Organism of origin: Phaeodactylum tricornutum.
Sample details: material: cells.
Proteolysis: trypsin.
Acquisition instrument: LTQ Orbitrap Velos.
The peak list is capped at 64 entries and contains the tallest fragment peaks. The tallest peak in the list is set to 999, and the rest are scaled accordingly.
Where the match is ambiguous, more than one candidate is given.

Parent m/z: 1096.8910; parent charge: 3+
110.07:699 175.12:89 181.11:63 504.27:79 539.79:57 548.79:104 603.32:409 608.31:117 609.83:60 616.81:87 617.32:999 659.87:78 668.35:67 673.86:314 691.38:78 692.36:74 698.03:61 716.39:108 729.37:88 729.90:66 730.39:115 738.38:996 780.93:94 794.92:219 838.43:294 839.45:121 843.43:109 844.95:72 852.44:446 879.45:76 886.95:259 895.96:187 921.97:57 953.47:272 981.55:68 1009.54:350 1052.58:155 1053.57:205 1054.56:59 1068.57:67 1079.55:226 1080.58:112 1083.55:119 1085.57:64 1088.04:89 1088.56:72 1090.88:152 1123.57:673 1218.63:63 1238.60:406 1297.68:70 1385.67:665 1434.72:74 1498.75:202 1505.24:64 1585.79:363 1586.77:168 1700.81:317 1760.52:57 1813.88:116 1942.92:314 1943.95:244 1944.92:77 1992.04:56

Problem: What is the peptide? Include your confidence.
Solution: [iTRAQ8plex]-TLSSSTQAH[Oxidation]IEIDSLFDGIDFNSTITR
How sure: high

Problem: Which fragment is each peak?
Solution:
* 175.12 = y(1)
* 691.38 = y(6)
* 838.43 = y(7)
* 953.47 = y(8)
* 1123.57 = y(10)
* 1238.60 = y(11)
* 1385.67 = y(12)
* 1498.75 = y(13)
* 1585.79 = y(14)
* 1700.81 = y(15)
* 1813.88 = y(16)
* 1942.92 = y(17)
* 1009.54 = b(7)
* 1080.58 = b(8)
* 617.32 = b(9)^2
* 673.86 = b(10)^2
* 738.38 = b(11)^2
* 794.92 = b(12)^2
* 852.44 = b(13)^2
* 895.96 = b(14)^2
* 1083.55 = b(17)^2
* 608.31 = b(9)-H2O^2
* 729.37 = b(11)-H2O^2
* 843.43 = b(13)-H2O^2
* 886.95 = b(14)-H2O^2
* 981.55 = a(7)
* 1052.58 = a(8)
* 1090.88 = precursor-H2O^3
* 110.07 = Imm-H

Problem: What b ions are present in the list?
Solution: b7, b8, b9, b10, b11, b12, b13, b14 and b17.

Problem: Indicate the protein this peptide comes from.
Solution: Protein heat shock protein Hsp70 (HSP70A, B7FQ84), residues 274 to 300.